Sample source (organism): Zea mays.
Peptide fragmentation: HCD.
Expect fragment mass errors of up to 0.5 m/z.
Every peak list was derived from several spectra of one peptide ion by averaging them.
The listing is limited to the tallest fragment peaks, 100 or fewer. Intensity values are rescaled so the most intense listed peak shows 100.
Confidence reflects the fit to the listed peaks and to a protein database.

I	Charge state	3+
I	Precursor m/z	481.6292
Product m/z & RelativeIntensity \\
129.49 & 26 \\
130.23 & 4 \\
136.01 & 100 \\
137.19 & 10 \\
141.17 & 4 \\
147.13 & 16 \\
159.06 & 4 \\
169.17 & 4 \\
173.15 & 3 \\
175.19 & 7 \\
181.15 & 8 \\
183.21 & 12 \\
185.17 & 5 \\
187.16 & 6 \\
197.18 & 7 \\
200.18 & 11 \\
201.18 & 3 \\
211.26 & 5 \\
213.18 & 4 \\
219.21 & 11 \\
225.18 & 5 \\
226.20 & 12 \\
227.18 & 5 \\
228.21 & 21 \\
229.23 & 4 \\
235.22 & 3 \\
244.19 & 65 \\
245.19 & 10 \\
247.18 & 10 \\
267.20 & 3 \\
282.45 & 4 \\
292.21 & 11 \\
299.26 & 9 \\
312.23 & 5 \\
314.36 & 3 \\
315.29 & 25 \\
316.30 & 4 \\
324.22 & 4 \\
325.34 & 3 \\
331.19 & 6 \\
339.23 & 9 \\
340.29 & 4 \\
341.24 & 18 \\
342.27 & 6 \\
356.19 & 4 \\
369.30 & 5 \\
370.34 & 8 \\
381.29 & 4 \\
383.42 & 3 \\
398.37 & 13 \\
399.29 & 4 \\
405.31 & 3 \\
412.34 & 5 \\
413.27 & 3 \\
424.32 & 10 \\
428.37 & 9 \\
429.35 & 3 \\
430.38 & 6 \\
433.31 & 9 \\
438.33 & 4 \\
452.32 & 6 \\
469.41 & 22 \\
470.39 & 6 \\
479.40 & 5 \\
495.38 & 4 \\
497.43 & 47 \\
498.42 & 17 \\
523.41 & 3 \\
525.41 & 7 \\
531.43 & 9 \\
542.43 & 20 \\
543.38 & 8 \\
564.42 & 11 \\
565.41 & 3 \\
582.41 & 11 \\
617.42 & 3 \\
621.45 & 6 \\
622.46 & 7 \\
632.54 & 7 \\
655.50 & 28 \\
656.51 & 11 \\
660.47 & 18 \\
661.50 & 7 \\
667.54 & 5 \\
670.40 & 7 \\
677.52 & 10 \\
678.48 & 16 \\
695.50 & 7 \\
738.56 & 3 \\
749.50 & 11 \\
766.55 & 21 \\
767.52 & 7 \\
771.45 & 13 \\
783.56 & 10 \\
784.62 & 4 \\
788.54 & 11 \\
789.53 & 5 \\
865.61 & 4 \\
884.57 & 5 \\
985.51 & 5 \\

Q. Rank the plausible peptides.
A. KVGLVYQLNIAPK
Probability: 0.99

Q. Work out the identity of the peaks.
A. immonium Y = 136.01, y2 = 244.19, b5 = 497.43, y6 = 655.50, y3 = 315.29, a5 = 469.41, b2 = 228.21, y7-NH3 = 766.55, y5 = 542.43, b6 = 660.47, b5 isotope = 498.42, y1 = 147.13, b4 = 398.37, y2-H2O = 226.20, b7 = 788.54, y6 isotope = 656.51, y7 = 783.56, y4 = 428.37, a4 = 370.34, y5 isotope = 543.38, y7-NH3 isotope = 767.52, y5-NH3 = 525.41, b6 isotope = 661.50, b7 isotope = 789.53, b5-H2O = 479.40, b2-NH3 = 211.26, b4-NH3 = 381.29, y7 isotope = 784.62, b4 isotope = 399.29, y9++ = 523.41, y4 isotope = 429.35

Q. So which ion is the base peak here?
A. The m/z 136.01 peak is immonium Y, meaning the immonium ion of tyrosine.

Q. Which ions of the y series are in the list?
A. y1, y2, y3, y4, y5, y6, y7 and y9.